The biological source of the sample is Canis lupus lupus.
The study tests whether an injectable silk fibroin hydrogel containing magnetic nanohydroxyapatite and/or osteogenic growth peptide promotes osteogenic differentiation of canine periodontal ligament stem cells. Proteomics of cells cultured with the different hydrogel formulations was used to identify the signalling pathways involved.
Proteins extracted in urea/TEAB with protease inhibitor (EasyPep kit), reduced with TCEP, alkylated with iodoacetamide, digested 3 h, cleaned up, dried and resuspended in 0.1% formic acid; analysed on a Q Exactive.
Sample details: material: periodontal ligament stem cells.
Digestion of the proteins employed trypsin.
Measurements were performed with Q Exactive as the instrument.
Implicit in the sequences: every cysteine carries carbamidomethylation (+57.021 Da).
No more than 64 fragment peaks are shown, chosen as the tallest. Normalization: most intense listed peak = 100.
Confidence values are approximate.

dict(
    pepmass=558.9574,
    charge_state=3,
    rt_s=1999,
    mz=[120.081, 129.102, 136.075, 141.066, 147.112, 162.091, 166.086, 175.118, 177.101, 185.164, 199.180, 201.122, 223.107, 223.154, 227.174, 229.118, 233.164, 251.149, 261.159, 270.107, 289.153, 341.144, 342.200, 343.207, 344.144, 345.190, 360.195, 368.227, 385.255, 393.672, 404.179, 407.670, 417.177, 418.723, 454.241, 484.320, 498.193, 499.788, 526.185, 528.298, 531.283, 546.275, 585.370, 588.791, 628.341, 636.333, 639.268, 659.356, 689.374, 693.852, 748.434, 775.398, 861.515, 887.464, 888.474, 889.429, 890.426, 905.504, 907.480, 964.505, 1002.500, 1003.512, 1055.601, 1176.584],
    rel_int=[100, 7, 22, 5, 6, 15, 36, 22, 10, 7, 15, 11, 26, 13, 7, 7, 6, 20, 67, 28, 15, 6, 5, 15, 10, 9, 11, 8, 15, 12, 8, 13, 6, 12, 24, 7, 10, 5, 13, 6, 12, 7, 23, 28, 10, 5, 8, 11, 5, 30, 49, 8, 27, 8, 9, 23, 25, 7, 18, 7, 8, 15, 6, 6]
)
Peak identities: y1+ 175.118, y3+ 385.255, y4+ 484.320, y5+ 585.370, y6+ 748.434, y7+ 861.515, y8++ 499.788, y9+ 1055.601, y9++ 528.298, y11++ 636.333, y12++ 693.852, b2+ 289.153, b3+ 404.179, b7++ 407.670, y3-NH3+ 368.227, a1+ 162.091, a2+ 261.159, imm Y 136.075
Top candidate: [Delta:H(2)C(2)]-YVDSEGHLYTVPIR
Certainty: fair, 75%
Next best: none found
Observed mass: 1673.850 Da